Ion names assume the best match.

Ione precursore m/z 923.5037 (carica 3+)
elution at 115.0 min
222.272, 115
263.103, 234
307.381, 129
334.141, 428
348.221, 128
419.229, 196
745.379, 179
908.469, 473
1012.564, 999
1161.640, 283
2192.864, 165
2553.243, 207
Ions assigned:
y22++ 1012.564
y10+ 908.469
b3+ 334.141
y25++ 1161.640
b2+ 263.103
b7+ 745.379
Possible sequences: {"FDAIGQIPPATRPVAAAALPAAAAHASGR": "60%"}
Neutral mass: 2767.489 Da

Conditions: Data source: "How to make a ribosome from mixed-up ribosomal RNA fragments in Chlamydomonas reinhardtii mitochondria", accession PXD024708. Organism of origin: Chlamydomonas reinhardtii. The sample was digested using trypsin. Instrument = Q Exactive.